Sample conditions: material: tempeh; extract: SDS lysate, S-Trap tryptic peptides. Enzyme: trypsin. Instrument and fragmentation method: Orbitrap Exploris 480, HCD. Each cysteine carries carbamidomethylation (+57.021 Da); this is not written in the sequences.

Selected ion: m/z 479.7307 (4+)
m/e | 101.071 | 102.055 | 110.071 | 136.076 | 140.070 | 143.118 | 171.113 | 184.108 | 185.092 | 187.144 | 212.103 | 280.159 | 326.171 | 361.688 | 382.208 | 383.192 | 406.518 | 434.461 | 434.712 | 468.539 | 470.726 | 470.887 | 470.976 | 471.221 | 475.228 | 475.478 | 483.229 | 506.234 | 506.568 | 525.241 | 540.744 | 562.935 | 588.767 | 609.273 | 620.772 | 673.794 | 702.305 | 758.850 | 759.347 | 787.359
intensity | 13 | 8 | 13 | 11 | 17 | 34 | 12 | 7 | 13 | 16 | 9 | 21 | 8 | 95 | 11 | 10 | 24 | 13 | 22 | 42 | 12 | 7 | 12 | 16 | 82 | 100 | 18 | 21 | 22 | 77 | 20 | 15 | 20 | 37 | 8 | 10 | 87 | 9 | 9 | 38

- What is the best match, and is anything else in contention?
  QTLGLGEHDQDNRRNY [very high, 99%]

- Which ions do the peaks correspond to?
  prec-NH3^4 (475.478) | y5^2 (361.688) | y11^2 (702.305) | prec-H2O^4 (475.228) | y13^3 (525.241) | y11^3 (468.539) | y13^2 (787.359) | y9^2 (609.273) | int(LG-CO) (143.118) | y9^3 (406.518) | y12^3 isotope (506.568) | y12^3 (506.234) | y8^2 (540.744) | b11-H2O^2 (588.767) | y7^2 (483.229) | y14^3 (562.935) | a1 (101.071) | imm. H (110.071) | int(LG) (171.113) | b4-H2O (382.208) | imm. Y (136.076) | b4-NH3 (383.192) | y10^2 (673.794) | b2-H2O (212.103) | y12^2 isotope (759.347) | y12^2 (758.850) | imm. E (102.055) | b3-NH3 (326.171)

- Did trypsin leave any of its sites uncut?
  missed=2; after R13 and R14.